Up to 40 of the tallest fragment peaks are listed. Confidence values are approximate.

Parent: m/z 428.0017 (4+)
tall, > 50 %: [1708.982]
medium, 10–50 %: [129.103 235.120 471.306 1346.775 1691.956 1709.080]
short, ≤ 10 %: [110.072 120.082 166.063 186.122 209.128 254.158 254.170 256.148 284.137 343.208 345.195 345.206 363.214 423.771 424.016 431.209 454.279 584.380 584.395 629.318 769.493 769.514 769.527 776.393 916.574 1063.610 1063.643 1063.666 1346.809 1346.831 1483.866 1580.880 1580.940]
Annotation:
471.306,y4
584.395,y5 +I
769.514,y7 +GK
916.574,y8 +F
1063.643,y9 +F
1346.775,y11 +PW
1580.880,y13 +PH
363.214,b3 +KPH
129.103,y1-H2O
454.279,y4-NH3
209.128,b2-NH3
345.206,b3-H2O
629.318,b5-NH3
776.393,b6-NH3
1708.982,precursor
431.209,PWF internal
110.072,immonium H
120.082,immonium F
Candidate sequences:
* KPHPWFFGKIPRAK: 99%
Mods: none
Elemental formula: C85H125N23O15
Monoisotopic mass: 1707.9726 Da
Bond coverage: 7 of 13
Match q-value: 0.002
From protein: Growth factor receptor-bound protein 2 (GRB2, P62993)
Protein positions: 56-69
Measured neutral mass: 1707.978 Da
Residues the ladder does not order: P2-H3, P4-W5, G8-K9, P11-K14

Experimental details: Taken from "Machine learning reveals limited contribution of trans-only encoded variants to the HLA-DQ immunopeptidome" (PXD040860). Sample origin: Homo sapiens. No protease was added before measurement. The mass spectrometer was TripleTOF 5600.